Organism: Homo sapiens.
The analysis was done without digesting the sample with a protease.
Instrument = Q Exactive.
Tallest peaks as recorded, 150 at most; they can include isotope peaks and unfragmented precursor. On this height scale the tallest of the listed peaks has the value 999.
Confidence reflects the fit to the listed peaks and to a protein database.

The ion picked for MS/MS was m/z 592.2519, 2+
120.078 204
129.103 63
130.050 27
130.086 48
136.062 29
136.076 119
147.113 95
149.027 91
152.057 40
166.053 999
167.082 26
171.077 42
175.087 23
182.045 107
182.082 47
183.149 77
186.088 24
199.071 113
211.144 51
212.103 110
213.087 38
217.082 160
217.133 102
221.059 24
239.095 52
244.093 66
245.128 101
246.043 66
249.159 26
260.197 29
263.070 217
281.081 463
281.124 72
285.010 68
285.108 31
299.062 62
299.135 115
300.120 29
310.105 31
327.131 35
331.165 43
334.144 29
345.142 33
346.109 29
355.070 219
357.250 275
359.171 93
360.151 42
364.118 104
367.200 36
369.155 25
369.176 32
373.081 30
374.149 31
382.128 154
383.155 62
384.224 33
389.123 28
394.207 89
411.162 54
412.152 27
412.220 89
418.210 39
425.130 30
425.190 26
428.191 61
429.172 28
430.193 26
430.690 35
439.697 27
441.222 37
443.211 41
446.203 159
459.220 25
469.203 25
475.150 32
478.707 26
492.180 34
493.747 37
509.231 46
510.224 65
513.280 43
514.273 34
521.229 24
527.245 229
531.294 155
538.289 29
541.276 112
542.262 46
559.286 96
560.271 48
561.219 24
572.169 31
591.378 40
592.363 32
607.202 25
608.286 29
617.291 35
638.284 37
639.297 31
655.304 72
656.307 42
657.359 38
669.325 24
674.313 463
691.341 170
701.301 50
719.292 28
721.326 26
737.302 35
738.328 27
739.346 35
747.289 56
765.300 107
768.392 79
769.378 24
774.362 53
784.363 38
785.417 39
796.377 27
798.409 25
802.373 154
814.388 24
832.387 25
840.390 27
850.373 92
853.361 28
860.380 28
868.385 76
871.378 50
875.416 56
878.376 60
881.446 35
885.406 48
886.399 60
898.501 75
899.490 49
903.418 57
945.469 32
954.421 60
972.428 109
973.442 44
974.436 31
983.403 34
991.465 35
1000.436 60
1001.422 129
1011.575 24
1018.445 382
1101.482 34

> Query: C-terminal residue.
The residue is methionine (M).

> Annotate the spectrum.
* 166.05 = y1 +M[Oxidation]
* 281.08 = y2 +D
* 382.13 = y3 +T
* 245.13 = b2 +FP
* 359.17 = b3 +N
* 446.20 = b4 +S
* 559.29 = b5 +L
* 674.31 = b6 +D
* 802.37 = b7 +Q
* 903.42 = b8 +T
* 1018.45 = b9 +D
* 217.08 = y2-CH4SO
* 263.07 = y2-H2O
* 364.12 = y3-H2O
* 492.18 = y4-H2O
* 607.20 = y5-H2O
* 972.43 = y9-CH4SO
* 428.19 = b4-H2O
* 429.17 = b4-NH3
* 541.28 = b5-H2O
* 542.26 = b5-NH3
* 784.36 = b7-H2O
* 885.41 = b8-H2O
* 886.40 = b8-NH3
* 1000.44 = b9-H2O
* 1001.42 = b9-NH3
* 217.13 = a2
* 418.21 = a4
* 531.29 = a5
* 212.10 = int(PN)
* 244.09 = int(DQ)
* 281.12 = int(PNS-H2O)
* 299.14 = int(PNS)
* 327.13 = int(DQT-H2O)
* 345.14 = int(DQT)
* 412.22 = int(PNSL)
* 430.19 = int(NSLD)
* 527.25 = int(PNSLD)
* 655.30 = int(PNSLDQ)
* 120.08 = F immonium
* 656.31 = int(PNSLDQ) 13C

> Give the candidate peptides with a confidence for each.
FPNSLDQTDM[Oxidation] (prob. 0.95)

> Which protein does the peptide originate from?
Calreticulin (CALR, P27797), residues 113 to 122.

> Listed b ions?
b2, b3, b4, b5, b6, b7, b8 and b9.

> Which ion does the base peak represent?
The peak at m/z 166.053 comes from y1, that is, the last residue (M), charge 1+.